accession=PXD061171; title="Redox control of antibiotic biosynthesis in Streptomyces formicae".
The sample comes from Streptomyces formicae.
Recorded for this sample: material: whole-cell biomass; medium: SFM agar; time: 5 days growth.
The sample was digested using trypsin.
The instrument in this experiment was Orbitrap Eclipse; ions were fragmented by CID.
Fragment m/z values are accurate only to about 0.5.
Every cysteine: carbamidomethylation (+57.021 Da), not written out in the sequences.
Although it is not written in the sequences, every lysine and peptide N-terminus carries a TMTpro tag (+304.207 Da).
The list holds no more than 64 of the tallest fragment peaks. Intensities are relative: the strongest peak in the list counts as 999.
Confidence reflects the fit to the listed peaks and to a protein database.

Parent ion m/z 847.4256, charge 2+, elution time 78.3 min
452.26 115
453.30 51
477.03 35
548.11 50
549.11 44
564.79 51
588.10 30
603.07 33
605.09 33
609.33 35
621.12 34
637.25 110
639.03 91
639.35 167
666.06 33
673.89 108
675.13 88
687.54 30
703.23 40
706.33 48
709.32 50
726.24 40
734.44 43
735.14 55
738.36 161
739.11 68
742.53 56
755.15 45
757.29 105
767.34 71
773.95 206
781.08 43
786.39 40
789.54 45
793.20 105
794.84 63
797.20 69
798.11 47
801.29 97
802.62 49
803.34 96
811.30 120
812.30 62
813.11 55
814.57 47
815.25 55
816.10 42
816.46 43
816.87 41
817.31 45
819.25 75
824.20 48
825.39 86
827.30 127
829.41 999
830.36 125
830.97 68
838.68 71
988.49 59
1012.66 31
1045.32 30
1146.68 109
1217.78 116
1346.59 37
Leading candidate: QLAEEISAAEEAE - 90%
PTMs: only the fixed ones; Chemical formula: C65[13C]7H117N15[15N]2O29; Calculated monoisotopic mass: 1692.8379 Da; Precursor error: -0.7 ppm; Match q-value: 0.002; Taxon: Streptomyces formicae; Observed mass: 1692.837 Da; Order not fixed by the main ion series: Q1-I6, S7-A8, E10-E13
Fragment assignments: 548.11 = y5, 706.33 = y7, 801.29 = y8-H2O, 988.49 = b6, 1146.68 = b8, 1217.78 = b9